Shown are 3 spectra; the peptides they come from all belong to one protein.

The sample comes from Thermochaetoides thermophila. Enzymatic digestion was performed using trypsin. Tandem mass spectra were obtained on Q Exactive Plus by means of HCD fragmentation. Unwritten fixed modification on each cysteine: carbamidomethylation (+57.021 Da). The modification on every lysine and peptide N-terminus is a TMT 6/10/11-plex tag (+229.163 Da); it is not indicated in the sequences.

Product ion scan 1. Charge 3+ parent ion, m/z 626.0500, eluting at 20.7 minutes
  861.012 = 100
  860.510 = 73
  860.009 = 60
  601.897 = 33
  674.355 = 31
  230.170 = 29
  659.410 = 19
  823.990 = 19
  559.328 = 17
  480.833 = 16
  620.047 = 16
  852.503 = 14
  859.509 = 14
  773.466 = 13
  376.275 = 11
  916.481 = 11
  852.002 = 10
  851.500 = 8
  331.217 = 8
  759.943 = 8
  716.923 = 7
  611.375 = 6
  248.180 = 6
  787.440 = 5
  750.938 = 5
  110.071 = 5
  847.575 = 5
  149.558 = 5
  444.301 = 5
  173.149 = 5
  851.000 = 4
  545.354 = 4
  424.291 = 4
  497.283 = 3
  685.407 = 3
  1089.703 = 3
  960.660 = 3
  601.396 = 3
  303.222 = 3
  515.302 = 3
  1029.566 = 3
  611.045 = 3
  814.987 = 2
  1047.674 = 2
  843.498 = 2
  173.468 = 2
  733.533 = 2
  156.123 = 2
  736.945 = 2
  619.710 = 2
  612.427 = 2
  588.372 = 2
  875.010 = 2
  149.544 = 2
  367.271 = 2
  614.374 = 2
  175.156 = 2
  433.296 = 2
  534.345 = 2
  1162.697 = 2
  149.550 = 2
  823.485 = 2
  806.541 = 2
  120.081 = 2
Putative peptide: TLDDIELNKK, 0.99
Matched peaks: 601.897 -> y6^2, 674.355 -> b4, 230.170 -> whole tag, 659.410 -> y7^2, 559.328 -> b3, 480.833 -> y4^2, 620.047 -> precursor-H2O^3, 773.466 -> y9^2, 376.275 -> y1, 916.481 -> b6, 331.217 -> b1, 716.923 -> y8^2, 787.440 -> b5, 750.938 -> b9^2, 847.575 -> y3, 444.301 -> b2, 545.354 -> y5^2, 424.291 -> y3^2, 1089.703 -> y5, 960.660 -> y4, 303.222 -> a1, 1029.566 -> b7, 733.533 -> y2, 367.271 -> y2^2

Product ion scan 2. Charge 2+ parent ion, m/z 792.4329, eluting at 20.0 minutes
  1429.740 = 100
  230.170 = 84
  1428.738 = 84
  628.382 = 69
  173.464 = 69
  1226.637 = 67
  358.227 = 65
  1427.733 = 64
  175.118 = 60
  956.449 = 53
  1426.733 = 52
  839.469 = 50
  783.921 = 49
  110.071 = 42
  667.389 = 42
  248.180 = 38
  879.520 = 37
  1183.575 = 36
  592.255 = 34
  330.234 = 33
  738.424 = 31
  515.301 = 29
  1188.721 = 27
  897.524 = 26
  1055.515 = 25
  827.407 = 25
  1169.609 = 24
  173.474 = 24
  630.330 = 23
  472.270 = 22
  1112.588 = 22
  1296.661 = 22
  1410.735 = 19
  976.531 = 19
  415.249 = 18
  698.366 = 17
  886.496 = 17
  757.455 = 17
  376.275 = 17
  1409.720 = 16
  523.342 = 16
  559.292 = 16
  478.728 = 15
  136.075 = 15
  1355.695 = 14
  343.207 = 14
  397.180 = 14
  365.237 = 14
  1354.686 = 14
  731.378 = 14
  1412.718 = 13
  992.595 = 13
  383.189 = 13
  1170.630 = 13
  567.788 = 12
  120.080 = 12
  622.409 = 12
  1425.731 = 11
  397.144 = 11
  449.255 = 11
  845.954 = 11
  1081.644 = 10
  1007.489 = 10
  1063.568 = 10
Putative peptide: QGGPEEEVQILR, 0.99
Matched peaks: 230.170 -> whole tag, 1226.637 -> y11, 358.227 -> b1, 175.118 -> y1, 956.449 -> b7, 783.921 -> precursor-NH3^2, 1183.575 -> b9, 330.234 -> a1, 1055.515 -> b8, 827.407 -> b6, 1169.609 -> y10, 472.270 -> b3, 1112.588 -> y9, 1296.661 -> b10, 415.249 -> b2, 698.366 -> b5, 886.496 -> y7, 757.455 -> y6
Likely also present: GVEIPATIAETSHTAPVQPAR, charge 3, m/z 792.10; its peaks: 343.207 -> y3, 515.301 -> b3, 628.382 -> b4, 667.389 -> y6, 738.424 -> y7, 839.469 -> y8, 897.524 -> b7, 976.531 -> y9, 1081.644 -> b9

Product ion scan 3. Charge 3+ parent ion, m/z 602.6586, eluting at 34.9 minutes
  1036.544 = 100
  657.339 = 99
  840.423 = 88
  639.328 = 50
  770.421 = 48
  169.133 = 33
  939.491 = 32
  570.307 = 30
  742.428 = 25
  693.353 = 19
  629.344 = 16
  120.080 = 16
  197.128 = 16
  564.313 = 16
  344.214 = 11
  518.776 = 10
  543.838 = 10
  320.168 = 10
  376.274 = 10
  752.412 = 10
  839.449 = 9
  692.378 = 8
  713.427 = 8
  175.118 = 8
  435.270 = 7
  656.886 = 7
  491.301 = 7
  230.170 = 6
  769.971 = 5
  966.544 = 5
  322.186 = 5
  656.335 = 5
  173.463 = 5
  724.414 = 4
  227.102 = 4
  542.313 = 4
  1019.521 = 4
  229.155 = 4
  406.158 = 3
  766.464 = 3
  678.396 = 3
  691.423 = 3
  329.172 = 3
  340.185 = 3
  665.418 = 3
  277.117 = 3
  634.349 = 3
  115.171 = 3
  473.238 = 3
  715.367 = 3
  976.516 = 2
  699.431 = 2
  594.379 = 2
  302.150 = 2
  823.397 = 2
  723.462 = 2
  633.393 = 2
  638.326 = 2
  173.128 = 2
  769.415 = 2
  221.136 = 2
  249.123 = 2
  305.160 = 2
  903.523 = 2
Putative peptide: GGPESLPVFEELFR, 0.99
Matched peaks: 1036.544 -> y8, 657.339 -> b5, 840.423 -> y6, 639.328 -> b5-H2O, 770.421 -> b6, 169.133 -> internal PV-CO, 939.491 -> y7, 570.307 -> b4, 742.428 -> a6, 693.353 -> y5, 629.344 -> a5, 120.080 -> immonium F, 197.128 -> internal PV, 564.313 -> y4, 344.214 -> b2, 518.776 -> y8^2, 752.412 -> b6-H2O, 175.118 -> y1, 435.270 -> y3, 230.170 -> whole tag, 966.544 -> b8, 322.186 -> y2, 227.102 -> internal PE, 542.313 -> a4, 1019.521 -> y8-NH3, 406.158 -> internal FEE, 277.117 -> internal FE, 473.238 -> internal PVFE, 715.367 -> internal PVFEEL, 823.397 -> y6-NH3, 249.123 -> internal FE-CO, 305.160 -> y2-NH3
Likely also present: EIWAKPELILPELLHTAAFK, charge 5, m/z 602.16; its peaks: 376.274 -> y1, 594.379 -> y3, 665.418 -> y4, 766.464 -> y5, 903.523 -> y6

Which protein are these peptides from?
Eukaryotic translation initiation factor 3 subunit L (CTHT_0026930, G0S6U7, Chaetomium thermophilum).

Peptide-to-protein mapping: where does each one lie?
QGGPEEEVQILR (129-140), TLDDIELNKK (217-226), GGPESLPVFEELFR (326-339).

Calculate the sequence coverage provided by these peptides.
36 of 474 amino acid residues (8%).